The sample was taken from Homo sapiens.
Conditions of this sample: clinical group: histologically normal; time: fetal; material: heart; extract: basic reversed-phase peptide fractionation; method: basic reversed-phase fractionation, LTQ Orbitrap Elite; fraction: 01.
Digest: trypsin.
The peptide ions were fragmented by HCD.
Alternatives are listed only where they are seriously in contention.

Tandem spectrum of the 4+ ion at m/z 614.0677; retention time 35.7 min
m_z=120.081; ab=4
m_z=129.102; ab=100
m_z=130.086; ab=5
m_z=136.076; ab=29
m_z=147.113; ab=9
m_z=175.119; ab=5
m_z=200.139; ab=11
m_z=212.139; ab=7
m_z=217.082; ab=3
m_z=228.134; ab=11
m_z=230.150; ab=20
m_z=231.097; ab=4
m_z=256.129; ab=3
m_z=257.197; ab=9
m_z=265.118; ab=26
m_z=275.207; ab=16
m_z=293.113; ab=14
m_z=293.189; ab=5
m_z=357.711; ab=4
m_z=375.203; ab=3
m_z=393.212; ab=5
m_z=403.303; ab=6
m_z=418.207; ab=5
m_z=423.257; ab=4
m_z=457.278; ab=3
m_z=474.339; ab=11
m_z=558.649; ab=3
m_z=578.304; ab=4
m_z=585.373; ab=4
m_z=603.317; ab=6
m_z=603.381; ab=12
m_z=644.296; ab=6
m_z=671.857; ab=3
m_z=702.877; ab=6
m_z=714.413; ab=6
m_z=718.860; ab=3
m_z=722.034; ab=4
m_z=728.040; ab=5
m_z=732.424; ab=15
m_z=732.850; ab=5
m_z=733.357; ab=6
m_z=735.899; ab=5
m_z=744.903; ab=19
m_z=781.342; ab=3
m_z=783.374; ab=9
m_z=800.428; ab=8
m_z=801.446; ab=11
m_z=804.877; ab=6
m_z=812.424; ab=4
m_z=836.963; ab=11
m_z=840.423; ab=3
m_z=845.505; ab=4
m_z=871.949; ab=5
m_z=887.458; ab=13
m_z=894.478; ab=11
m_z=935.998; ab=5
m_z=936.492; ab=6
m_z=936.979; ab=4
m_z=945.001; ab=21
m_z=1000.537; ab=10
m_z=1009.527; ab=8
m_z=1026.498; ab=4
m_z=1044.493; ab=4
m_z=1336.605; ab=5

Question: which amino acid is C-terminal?
Lysine, symbol K.

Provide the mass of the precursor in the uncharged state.
By the relation M = (m/z − 1.00728) × 4, M is 2452.242 Da.

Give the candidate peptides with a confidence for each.
[Carbamyl]-TKYETDAIQRTEELEEAKKK (confidence 0.99)

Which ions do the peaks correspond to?
129.102	y1-H2O
130.086	y1-NH3
136.076	imm Y
147.113	y1
200.139	int(AK)
217.082	int(TD)
231.097	int(ET)
256.129	b2-NH3
257.197	y2-H2O
265.118	int(YE-CO)
275.207	y2
293.113	int(YE)
293.189	y5-H2O++
357.711	y6-H2O++
403.303	y3
418.207	b3-H2O
423.257	y7++
457.278	int(EAKK)
474.339	y4
585.373	y5-H2O
603.381	y5
714.413	y6-H2O
732.424	y6
735.899	y12-H2O++
744.903	y12++
781.342	b6
801.446	y13++
804.877	b13++
836.963	y14++
845.505	y7
894.478	y15++
935.998	y16-H2O++
936.492	y16-NH3++
945.001	y16++
1009.527	y17++

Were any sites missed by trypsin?
Cleavage was missed after K2, R10, K18 and K19, for a total of 4.

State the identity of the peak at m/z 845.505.
Identity of m/z 845.505: y7 - the last 7 residues (LEEAKKK), charge 1+.